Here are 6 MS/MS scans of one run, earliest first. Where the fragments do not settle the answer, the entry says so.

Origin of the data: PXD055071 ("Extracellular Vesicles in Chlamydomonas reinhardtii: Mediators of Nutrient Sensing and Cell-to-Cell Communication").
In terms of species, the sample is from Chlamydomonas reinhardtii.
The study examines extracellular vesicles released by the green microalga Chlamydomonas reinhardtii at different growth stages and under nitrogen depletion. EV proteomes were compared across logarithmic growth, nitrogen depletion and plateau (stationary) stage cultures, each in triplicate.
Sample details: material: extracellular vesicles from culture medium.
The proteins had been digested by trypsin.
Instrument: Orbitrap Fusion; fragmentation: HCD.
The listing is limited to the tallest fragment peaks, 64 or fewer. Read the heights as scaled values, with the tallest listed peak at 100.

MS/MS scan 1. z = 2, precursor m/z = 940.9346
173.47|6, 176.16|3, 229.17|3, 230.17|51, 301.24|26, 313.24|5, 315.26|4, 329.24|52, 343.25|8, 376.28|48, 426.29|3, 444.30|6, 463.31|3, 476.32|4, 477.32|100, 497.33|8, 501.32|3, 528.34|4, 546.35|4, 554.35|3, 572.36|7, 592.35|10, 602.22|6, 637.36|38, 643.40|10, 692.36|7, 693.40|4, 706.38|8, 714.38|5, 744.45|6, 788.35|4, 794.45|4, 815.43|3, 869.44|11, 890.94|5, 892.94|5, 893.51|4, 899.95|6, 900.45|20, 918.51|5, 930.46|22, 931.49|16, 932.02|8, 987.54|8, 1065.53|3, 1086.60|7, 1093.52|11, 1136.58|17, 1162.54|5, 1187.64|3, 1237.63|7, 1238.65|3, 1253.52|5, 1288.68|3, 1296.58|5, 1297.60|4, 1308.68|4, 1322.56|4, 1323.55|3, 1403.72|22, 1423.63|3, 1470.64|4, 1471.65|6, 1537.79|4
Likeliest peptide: [+229.1629]-VPAGC[+57.0215]TDYC[+47.9847]C[+57.0215]TK[+229.1629]
How sure: 90%
Alternative assignments: n/a
Monoisotopic mass: 1879.8520 Da
Backbone bonds with an ion: 11 of 11
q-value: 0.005
Organism: Chlamydomonas reinhardtii
Stretches of unproven order: none
Peak annotations: cleaved tag 230.17, a1 301.24, b1 329.24, y1 376.28, b2 426.29, y2 477.32, b3 497.33, b4 554.35, PAGC[+57.0215]TD internal 602.22, y3 637.36, b5 714.38, y4 788.35, b6 815.43, b7 930.46, a8 1065.53, b8 1093.52

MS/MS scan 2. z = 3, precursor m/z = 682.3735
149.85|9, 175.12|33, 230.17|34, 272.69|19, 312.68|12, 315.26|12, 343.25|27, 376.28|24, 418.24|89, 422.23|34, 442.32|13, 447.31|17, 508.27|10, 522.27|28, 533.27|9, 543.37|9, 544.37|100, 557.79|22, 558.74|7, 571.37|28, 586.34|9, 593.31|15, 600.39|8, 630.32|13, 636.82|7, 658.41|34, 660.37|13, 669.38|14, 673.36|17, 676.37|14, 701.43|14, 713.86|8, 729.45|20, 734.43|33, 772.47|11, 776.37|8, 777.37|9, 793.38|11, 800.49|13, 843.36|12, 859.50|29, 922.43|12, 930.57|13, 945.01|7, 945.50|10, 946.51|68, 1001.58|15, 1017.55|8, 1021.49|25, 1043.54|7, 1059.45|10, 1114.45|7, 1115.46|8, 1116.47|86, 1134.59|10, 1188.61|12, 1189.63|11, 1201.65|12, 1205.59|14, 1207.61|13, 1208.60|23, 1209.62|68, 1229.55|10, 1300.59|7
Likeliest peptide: [+229.1629]-RDVQDAEAASATIQIAR picked at isotope +1
How sure: 99%
Alternative assignments: n/a
Monoisotopic mass: 2043.0912 Da
Backbone bonds with an ion: 8 of 16
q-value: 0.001
Organism: Chlamydomonas reinhardtii
Stretches of unproven order: R1-D5, A6-E7, I13-A16
Peak annotations: y1 175.12, cleaved tag 230.17, b5++ 422.23, b7++ 522.27, b8++ 557.79, b9++ 593.31, y5 600.39, b10++ 636.82, parent-NH3+++ 676.37, y6 701.43, b12-H2O++ 713.86, y7 772.47, y8 859.50, y10 1001.58, b7 1043.54, y12 1201.65

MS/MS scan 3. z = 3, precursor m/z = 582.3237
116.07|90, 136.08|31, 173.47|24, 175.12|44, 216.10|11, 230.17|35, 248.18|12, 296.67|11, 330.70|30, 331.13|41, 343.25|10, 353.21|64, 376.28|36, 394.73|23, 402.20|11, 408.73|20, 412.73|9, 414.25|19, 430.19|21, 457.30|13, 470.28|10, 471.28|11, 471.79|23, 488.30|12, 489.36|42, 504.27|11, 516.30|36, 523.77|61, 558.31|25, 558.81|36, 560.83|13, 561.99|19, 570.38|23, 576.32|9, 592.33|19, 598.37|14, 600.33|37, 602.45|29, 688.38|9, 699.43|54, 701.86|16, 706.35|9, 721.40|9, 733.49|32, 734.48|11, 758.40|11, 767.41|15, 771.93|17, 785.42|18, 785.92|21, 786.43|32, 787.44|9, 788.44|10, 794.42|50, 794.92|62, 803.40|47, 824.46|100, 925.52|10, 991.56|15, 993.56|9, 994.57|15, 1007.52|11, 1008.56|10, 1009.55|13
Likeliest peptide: [+229.1629]-INLESRPW[+15.9949]ISER
How sure: 70%
Alternative assignments: n/a
Peak annotations: y1 175.12, cleaved tag 230.17, b1 343.25, y6++ 402.20, b2 457.30, b6++ 471.79, y4 504.27, y8++ 523.77, b3 570.38, parent-H2O+++ 576.32, b4 699.43, y11++ 701.86, y5 706.35, b10++ 721.40, b11++ 785.92, b11++ 13C 786.43, y6 803.40, b6-NH3 925.52

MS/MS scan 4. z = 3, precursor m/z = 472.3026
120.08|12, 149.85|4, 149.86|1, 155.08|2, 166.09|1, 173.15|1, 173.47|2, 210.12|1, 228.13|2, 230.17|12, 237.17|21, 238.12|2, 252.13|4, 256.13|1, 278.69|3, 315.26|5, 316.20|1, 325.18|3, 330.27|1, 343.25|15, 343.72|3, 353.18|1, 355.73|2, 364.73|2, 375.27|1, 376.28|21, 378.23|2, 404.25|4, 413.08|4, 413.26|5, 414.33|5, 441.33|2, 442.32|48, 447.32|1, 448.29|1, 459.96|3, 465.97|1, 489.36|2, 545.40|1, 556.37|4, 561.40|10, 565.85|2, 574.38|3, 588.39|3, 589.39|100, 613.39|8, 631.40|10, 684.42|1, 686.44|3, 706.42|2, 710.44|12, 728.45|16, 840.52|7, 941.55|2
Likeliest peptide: [+229.1629]-LVFPPGTPK[+229.1629] picked at isotope +1
How sure: 99%
Alternative assignments: n/a
Monoisotopic mass: 1412.8797 Da
Backbone bonds with an ion: 8 of 8
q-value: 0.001
Organism: Chlamydomonas reinhardtii
Stretches of unproven order: none
Peak annotations: F immonium 120.08, PG internal 155.08, cleaved tag 230.17, y2++ 237.17, PGT-H2O internal 238.12, PPG internal 252.13, PGT internal 256.13, y3-H2O++ 278.69, a1 315.26, y4++ 316.20, b1 343.25, PPGT internal 353.18, y5-H2O++ 355.73, y5++ 364.73, y1 376.28, y6-H2O++ 404.25, y6++ 413.26, a2 414.33, b2 442.32, y3-H2O 556.37, a3 561.40, y3 574.38, b3 589.39, y4-H2O 613.39, y4 631.40, b4 686.44, y5-H2O 710.44, y5 728.45, b6 840.52

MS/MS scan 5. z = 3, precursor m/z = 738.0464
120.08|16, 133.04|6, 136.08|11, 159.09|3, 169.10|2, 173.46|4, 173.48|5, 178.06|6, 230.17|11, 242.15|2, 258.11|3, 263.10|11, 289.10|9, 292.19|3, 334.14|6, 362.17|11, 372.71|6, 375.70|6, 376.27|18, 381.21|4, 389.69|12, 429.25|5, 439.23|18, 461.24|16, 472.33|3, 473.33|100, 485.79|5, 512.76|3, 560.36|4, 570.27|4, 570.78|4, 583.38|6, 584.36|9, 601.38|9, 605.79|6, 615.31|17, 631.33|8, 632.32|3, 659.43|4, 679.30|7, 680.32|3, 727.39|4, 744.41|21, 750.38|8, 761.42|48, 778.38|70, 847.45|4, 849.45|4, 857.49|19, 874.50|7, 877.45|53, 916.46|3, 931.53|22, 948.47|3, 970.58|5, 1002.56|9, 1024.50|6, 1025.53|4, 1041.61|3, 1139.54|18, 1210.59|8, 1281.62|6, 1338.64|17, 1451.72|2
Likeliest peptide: [+229.1629]-C[+57.0215]APGYVFDAAGIC[+57.0215]QPK[+229.1629]
How sure: 99%
Alternative assignments: n/a
Monoisotopic mass: 2211.1222 Da
Backbone bonds with an ion: 13 of 15
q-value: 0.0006
Stretches of unproven order: C1-A2, P3-G4
Peak annotations: F immonium 120.08, C(cam) immonium 133.04, Y immonium 136.08, AP internal 169.10, cleaved tag 230.17, AGI internal 242.15, DAA internal 258.11, FD internal 263.10, C[+57.0215]Q internal 289.10, FDA internal 334.14, VFD internal 362.17, y1 376.27, y4++ 381.21, b2 461.24, y2 473.33, y3-NH3 584.36, y3 601.38, b4 615.31, a5 750.38, y4 761.42, b5 778.38, a6 849.45, y5 874.50, b6 877.45, y6 931.53, y7 1002.56, b7 1024.50, b8 1139.54, b9 1210.59, b10 1281.62, b11 1338.64, b12 1451.72

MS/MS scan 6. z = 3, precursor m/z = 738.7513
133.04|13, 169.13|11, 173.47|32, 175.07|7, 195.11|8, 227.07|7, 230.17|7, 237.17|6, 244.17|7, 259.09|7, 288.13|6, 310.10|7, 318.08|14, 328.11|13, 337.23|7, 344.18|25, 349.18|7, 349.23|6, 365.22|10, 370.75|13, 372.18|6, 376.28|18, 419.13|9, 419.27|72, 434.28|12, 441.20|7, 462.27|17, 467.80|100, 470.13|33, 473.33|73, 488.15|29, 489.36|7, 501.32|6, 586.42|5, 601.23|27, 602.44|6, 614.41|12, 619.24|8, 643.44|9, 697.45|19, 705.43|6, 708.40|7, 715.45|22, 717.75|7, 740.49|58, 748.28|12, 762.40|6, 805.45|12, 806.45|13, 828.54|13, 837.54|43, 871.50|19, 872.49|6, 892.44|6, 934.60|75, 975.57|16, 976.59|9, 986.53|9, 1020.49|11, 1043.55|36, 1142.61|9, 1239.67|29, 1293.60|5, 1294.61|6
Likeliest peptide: [+229.1629]-ISALTLM[+15.9949]PVGN[+0.9840]GEGLQVLR
How sure: 95%
Alternative assignments: n/a
Monoisotopic mass: 2213.2292 Da
Backbone bonds with an ion: 9 of 18
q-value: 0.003
Organism: Chlamydomonas reinhardtii
Stretches of unproven order: I1-A3, G12-R19
Peak annotations: cleaved tag 230.17, a3 473.33, b3 501.32, b4 614.41, b5-H2O 697.45, b5 715.45, b6 828.54, y8 871.50, b7 975.57, y9 986.53, y10 1043.55, y11 1142.61, y12 1239.67